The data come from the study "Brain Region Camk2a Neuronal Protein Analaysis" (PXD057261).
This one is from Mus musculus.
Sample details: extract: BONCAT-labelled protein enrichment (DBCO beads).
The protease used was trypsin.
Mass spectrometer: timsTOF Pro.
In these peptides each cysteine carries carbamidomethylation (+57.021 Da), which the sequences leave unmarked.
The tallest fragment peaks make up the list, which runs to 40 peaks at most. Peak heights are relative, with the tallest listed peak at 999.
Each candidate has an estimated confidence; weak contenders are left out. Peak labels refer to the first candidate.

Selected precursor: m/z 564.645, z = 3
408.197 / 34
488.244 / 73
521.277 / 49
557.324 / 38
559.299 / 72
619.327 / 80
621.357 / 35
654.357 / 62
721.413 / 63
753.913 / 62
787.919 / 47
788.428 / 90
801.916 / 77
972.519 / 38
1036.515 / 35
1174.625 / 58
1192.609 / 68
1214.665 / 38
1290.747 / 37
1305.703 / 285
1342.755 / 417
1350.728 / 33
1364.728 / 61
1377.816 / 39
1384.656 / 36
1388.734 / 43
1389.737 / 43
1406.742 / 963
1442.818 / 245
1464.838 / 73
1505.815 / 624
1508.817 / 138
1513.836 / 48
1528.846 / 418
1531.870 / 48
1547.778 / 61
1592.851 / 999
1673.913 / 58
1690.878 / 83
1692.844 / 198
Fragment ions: {"y3 +M[+15.9949]NK": 408.20, "y4 +L": 521.28, "y9": 1036.52, "y10 +R": 1192.61, "y11 +I": 1305.70, "y12 +T": 1406.74, "y13 +V": 1505.82, "y14 +S": 1592.85, "y9-CH4SO": 972.52, "y10-H2O": 1174.63, "y12-CH4SO": 1342.76, "y12-H2O": 1388.73, "y12-NH3": 1389.74, "y14-CH4SO": 1528.85, "y14-H2O^2": 787.92, "y14-NH3^2": 788.43}
Leading candidate: VSVTIRPGM[+15.9949]TLLM[+15.9949]NK, 0.99
Modifications: oxidation on M9 and oxidation on M13
Intensity explained: 71%
Precursor neutral mass: 1690.913 Da